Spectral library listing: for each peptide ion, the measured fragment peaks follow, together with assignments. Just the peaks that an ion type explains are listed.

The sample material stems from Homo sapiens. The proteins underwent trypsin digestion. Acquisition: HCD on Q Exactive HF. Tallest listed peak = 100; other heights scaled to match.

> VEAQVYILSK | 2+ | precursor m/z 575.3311
84.045/20 imm. E-H2O
84.081/22 imm. K-NH3
86.097/88 imm. L/I
101.071/13 imm. Q
102.055/28 imm. E
129.103/47 y1-H2O
130.087/7 y1-NH3
136.076/20 imm. Y
147.113/21 y1
200.103/17 int(AQ)
200.140/5 int(QV-CO)
201.124/100 a2
228.134/4 int(QV)
229.118/85 b2
234.145/20 y2
249.160/5 int(YI-CO)
263.139/5 int(VY)
277.156/6 int(YI)
299.172/10 int(AQV)
300.156/11 b3
311.137/7 int(EAQ-H2O)
329.145/5 int(EAQ)
347.230/27 y3
376.226/7 int(VYI)
416.750/5 y7-H2O 2+
428.214/8 b4
460.317/14 y4
462.234/10 int(AQVY)
623.378/39 y5
722.446/33 y6
833.478/10 y7-NH3
850.506/14 y7
921.541/55 y8
1050.588/15 y9
Confidence: high

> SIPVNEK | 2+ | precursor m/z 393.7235
60.045/8 a1
70.066/100 imm. P
72.081/20 imm. V
84.045/8 imm. E-H2O
84.081/49 imm. K-NH3
86.097/53 imm. L/I
87.056/6 imm. N
102.055/6 imm. E
129.102/46 y1-H2O
130.086/13 y1-NH3
147.113/29 y1
169.133/5 int(PV-CO)
173.129/55 a2
183.112/3 b2-H2O
197.128/3 int(PV)
201.124/9 b2
293.664/26 y5 2+
311.173/3 int(PVN)
390.198/7 y3
440.212/3 int(PVNE)
489.269/4 y4
586.319/19 y5
Confidence: fairly high

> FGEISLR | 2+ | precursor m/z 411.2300
60.045/1 imm. S
84.045/4 imm. E-H2O
86.097/44 imm. L/I
102.055/7 imm. E
112.087/1 imm. R-NH3
120.081/100 imm. F
158.092/2 y1-NH3
173.128/2 int(IS-CO)
175.119/14 y1
177.102/10 a2
183.113/1 int(IS-H2O)
187.071/2 int(GE)
201.123/3 int(IS)
205.097/17 b2
271.177/1 y2-NH3
288.203/3 y2
334.141/6 b3
358.211/2 y3-NH3
375.236/16 y3
488.320/20 y4
599.353/2 y5-H2O
617.361/15 y5
656.373/2 y6-H2O
657.362/1 y6-NH3
674.383/33 y6
Confidence: high

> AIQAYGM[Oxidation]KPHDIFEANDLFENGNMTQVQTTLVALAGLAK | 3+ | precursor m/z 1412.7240
313.188/43 b3
384.224/37 b4
388.256/43 y4
459.294/50 y5
547.288/17 b5
572.377/36 y6
643.413/75 y7
742.482/39 y8
751.344/10 b7
855.570/22 y9
879.429/10 b8
956.615/30 y10
959.444/38 b17 2+
1015.990/10 b18 2+
1016.486/18 b18 2+ M+1
1057.672/52 y11
1089.520/13 b19 2+
1113.552/11 b10
1154.045/9 b20 2+
1154.542/25 b20 2+ M+1
1185.723/100 y12
1211.056/10 b21 2+
1211.562/20 b11-NH3
1228.578/18 b11
1284.792/73 y13
1341.662/19 b12
1362.107/11 b24 2+
1404.138/12 b25-NH3 2+
1468.165/12 b26-NH3 2+
1476.668/10 b26 2+
1488.725/12 b13
1513.901/73 y15
1617.782/19 b14
1644.932/33 y16
1688.812/14 b15
1758.974/17 y17
1802.874/10 b16
1815.997/36 y18
1930.045/31 y19
2030.989/13 b18
2042.073/11 y20-NH3
2059.087/27 y20
2178.027/14 b19
Confidence: fairly high

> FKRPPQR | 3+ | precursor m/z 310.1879
70.066/13 imm. P
84.045/2 imm. Q-NH3
84.081/13 imm. K-NH3
112.087/3 imm. R-NH3
120.081/93 imm. F
157.108/2 y1-H2O
158.092/1 y1-NH3
175.119/10 y1
216.639/1 b3 2+
249.146/3 y4 2+
285.202/4 int(KR)
303.178/2 y2
304.510/3 precursor-NH3 3+
318.683/2 y5-NH3 2+
327.196/35 y5 2+
382.730/12 y6-NH3 2+
391.243/100 y6 2+
400.231/4 y3
497.283/18 y4
Confidence: high